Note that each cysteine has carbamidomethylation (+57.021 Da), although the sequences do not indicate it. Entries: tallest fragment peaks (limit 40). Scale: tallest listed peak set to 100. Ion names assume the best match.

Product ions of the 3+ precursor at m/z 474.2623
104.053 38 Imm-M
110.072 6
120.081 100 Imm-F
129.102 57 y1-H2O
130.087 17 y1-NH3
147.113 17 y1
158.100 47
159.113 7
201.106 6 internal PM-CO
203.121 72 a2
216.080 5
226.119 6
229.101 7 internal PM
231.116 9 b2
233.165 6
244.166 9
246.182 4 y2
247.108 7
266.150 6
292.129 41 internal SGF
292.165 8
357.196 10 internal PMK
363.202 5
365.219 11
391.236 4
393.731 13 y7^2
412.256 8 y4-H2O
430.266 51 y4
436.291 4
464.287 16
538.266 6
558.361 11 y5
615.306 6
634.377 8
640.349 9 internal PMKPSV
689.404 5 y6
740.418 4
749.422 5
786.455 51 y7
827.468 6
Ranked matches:
* MVSGFIPMKPSVK, very strong, 99%
Modifications: none | Chemical formula: C65H109N15O16S2 | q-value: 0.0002 | From protein: Pregnancy zone protein (Pzp, Q61838) | Location: 1404-1416 | Protein's organism: Mus musculus | Residues the ladder does not order: M1-V2, S3-I6, P10-S11

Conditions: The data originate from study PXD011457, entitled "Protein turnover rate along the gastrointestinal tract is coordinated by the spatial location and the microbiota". The origin of the sample is Mus musculus. Recorded for this sample: fraction: SAX fraction pH 11. Protease used: trypsin. MS/MS fragmentation: HCD.